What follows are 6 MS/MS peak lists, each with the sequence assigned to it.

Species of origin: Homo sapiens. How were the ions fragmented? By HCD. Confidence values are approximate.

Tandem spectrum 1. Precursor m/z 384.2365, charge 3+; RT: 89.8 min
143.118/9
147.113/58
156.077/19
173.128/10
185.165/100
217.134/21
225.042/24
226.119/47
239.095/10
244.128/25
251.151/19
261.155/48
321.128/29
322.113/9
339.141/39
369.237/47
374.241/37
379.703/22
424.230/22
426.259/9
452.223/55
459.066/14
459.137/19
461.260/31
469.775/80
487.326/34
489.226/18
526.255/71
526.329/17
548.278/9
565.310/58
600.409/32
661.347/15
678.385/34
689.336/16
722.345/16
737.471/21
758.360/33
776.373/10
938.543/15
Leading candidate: VISNHLILNK
Certainty: near certain, 99%
Fragment ions: 147.113 (y1); 185.165 (a2); 244.128 (y2-NH3); 251.151 (internal HL); 261.155 (y2); 339.141 (internal SNH); 369.237 (y6^2); 374.241 (y3); 426.259 (y7^2); 452.223 (internal ISNH); 461.260 (y8-NH3^2); 469.775 (y8^2); 487.326 (y4); 600.409 (y5); 737.471 (y6); 938.543 (y8)

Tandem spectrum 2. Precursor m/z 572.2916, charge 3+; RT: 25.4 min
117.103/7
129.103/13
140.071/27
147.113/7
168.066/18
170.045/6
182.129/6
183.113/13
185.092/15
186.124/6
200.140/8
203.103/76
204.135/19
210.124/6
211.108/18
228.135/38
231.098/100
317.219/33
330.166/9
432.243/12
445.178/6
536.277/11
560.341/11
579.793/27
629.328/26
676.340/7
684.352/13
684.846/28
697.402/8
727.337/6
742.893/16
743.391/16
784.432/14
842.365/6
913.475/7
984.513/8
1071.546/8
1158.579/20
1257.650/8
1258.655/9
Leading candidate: TEVQVSSAESHKDLGK
Certainty: near certain, 99%
Fragment ions: 129.103 (y1-H2O); 147.113 (y1); 186.124 (y2-H2O); 200.140 (internal VQ-CO); 203.103 (a2); 204.135 (y2); 228.135 (internal VQ); 231.098 (b2); 317.219 (y3); 330.166 (b3); 432.243 (y4); 536.277 (y10^2); 560.341 (y5); 579.793 (y11^2); 629.328 (y12^2); 684.352 (y13-H2O^2); 684.846 (y13-NH3^2); 697.402 (y6); 742.893 (y14^2); 743.391 (y14^2 iso1); 784.432 (y7); 913.475 (y8); 984.513 (y9); 1071.546 (y10); 1158.579 (y11); 1257.650 (y12); 1258.655 (y12 iso1)

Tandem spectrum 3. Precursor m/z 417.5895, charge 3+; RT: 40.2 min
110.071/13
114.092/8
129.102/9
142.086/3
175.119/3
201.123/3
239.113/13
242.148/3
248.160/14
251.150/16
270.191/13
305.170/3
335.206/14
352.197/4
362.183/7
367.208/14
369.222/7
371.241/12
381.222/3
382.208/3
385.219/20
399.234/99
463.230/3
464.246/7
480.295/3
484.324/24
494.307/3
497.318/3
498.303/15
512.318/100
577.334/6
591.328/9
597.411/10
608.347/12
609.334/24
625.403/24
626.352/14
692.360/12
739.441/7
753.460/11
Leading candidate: RLEILQIHTK
Certainty: near certain, 99%
Fragment ions: 110.071 (imm H); 129.102 (y1-H2O); 239.113 (internal HT); 242.148 (internal LQ); 248.160 (y2); 251.150 (internal IH); 270.191 (b2); 305.170 (y5-NH3^2); 352.197 (internal IHT); 367.208 (y3-H2O); 371.241 (a3); 381.222 (b3-H2O); 382.208 (b3-NH3); 385.219 (y3); 399.234 (b3); 480.295 (y4-H2O); 484.324 (a4); 494.307 (b4-H2O); 498.303 (y4); 512.318 (b4); 597.411 (a5); 608.347 (y5-H2O); 609.334 (y5-NH3); 625.403 (b5); 739.441 (y6); 753.460 (b6)

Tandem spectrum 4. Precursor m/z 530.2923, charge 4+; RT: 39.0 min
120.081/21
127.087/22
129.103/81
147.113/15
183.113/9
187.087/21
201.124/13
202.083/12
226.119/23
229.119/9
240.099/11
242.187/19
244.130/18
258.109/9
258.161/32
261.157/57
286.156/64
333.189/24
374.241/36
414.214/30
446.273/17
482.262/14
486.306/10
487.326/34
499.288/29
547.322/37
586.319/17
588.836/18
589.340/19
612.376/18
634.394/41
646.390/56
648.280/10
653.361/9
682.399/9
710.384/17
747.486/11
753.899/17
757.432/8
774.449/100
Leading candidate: LKEQISNEGEDKIFLINK
Certainty: near certain, 99%
Fragment ions: 120.081 (imm F); 129.103 (y1-H2O); 147.113 (y1); 242.187 (b2); 244.130 (y2-NH3); 261.157 (y2); 374.241 (y3); 482.262 (b4-NH3); 487.326 (y4); 499.288 (b4); 588.836 (y10^2); 589.340 (y10^2 iso1); 612.376 (b5); 634.394 (y5); 653.361 (y11^2); 710.384 (y12^2); 747.486 (y6); 753.899 (y13^2)

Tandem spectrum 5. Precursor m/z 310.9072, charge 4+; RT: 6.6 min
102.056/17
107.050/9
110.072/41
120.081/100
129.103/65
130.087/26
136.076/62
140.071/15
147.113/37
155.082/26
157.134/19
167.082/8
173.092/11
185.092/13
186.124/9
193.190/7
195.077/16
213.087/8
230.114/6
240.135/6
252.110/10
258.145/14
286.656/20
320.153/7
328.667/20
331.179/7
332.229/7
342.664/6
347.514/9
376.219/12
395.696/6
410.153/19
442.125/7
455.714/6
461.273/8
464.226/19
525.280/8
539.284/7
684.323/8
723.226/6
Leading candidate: EALHNHYTQK
Certainty: near certain, 99%
Fragment ions: 102.056 (a1); 110.072 (imm H); 129.103 (y1-H2O); 130.087 (y1-NH3); 136.076 (imm Y); 147.113 (y1); 173.092 (a2); 258.145 (y2-NH3); 342.664 (b6-H2O^2); 347.514 (y8^3); 376.219 (y3); 395.696 (y6^2); 455.714 (y7-NH3^2); 464.226 (y7^2); 539.284 (y4); 684.323 (b6-H2O)

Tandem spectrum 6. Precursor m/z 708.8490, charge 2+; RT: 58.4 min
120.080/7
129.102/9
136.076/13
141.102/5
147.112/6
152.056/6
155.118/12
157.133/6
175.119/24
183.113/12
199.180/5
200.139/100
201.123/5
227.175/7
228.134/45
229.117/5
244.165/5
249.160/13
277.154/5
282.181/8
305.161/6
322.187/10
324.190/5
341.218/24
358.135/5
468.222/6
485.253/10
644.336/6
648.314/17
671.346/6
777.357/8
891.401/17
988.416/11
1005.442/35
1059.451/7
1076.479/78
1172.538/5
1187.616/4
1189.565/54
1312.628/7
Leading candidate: NLLANNEYYFR
Certainty: near certain, 99%
Fragment ions: 120.080 (imm F); 136.076 (imm Y); 175.119 (y1); 199.180 (internal LL-CO); 200.139 (a2); 227.175 (internal LL); 228.134 (b2); 305.161 (y2-NH3); 322.187 (y2); 324.190 (b3-NH3); 341.218 (b3); 358.135 (internal NNE); 468.222 (y3-NH3); 485.253 (y3); 648.314 (y4); 777.357 (y5); 891.401 (y6); 988.416 (y7-NH3); 1005.442 (y7); 1059.451 (y8-NH3); 1076.479 (y8); 1172.538 (y9-NH3); 1189.565 (y9)